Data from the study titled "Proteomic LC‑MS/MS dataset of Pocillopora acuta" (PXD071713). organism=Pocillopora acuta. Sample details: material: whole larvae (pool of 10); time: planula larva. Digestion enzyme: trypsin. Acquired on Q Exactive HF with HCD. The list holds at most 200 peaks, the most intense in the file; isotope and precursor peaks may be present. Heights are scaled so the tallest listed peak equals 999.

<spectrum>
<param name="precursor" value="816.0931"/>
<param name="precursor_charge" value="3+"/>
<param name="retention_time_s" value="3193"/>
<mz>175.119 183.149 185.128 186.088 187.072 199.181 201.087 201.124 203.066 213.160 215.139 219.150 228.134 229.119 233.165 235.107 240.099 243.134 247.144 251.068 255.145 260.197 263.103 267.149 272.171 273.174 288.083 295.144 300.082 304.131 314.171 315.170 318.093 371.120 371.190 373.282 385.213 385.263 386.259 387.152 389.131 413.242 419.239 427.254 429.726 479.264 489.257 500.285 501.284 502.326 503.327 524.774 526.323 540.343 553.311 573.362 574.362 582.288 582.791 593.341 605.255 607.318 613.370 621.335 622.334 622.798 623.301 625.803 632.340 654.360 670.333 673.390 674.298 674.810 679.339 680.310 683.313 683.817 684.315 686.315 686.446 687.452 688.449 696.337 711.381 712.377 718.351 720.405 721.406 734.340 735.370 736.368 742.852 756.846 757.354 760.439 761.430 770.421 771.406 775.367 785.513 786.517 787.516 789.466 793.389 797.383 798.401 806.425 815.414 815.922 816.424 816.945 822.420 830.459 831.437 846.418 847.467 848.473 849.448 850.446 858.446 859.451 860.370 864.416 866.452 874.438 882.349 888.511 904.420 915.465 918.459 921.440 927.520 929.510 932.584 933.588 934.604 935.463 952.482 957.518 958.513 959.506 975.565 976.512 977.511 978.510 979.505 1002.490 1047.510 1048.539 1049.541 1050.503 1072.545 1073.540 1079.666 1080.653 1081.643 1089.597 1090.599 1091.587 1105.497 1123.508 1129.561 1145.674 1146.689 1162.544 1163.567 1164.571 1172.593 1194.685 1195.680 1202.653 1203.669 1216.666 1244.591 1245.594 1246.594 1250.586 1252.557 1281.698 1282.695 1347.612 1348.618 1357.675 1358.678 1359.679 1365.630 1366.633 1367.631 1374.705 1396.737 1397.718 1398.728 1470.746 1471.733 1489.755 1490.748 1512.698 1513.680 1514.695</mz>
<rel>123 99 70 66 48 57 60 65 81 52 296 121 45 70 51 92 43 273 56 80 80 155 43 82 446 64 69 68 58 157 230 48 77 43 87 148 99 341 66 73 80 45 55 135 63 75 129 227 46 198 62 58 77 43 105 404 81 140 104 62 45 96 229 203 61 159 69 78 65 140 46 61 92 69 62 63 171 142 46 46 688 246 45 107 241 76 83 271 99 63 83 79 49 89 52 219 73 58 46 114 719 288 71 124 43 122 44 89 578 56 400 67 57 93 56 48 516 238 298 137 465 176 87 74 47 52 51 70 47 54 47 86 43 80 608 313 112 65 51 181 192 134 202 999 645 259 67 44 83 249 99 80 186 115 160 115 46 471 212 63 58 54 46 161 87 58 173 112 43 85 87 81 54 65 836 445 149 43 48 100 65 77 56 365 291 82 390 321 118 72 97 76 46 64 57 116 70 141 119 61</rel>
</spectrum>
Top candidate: RVEPATGFVDGDLIESFLDLPR
Certainty: 99%
Modifications: none
Share of listed intensity explained: 36%
Backbone bonds with an ion: 17 of 21
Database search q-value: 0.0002
Order taken from the database: R1-A5
Annotated peaks: y8 976.512 | b12 1244.591 | y8 M+1 977.511 | y7 847.467 | y9 1089.597 | b8 858.446 | y2 272.171 | b12 M+1 1245.594 | b13 1357.675 | y3 385.263 | b13 M+1 1358.678 | y8 M+2 978.510 | b7 711.381 | y7 M+1 848.473 | y5 613.370 | y4 500.285 | y6 760.439 | y9 M+1 1090.599 | y8-H2O 958.513 | b10 1072.545 | b9 957.518 | b8 M+1 859.451 | b12++ 622.798 | b12 M+2 1246.594 | b6 654.360 | y1 175.119 | y13 1489.755 | b10 M+1 1073.540 | b5 553.311 | a8 830.459 | b13 M+2 1359.679 | y2-NH3 255.145 | b9++ 479.264 | VDGD internal 387.152 | y13 M+1 1490.748 | b12++ M+1 623.301 | DGD internal 288.083 | y8 M+3 979.505 | b14 1470.746 | y2 M+1 273.174 | b8++ 429.726 | b13++ 679.339 | y4 M+1 501.284 | b13-H2O++ 670.333 | b11 1129.561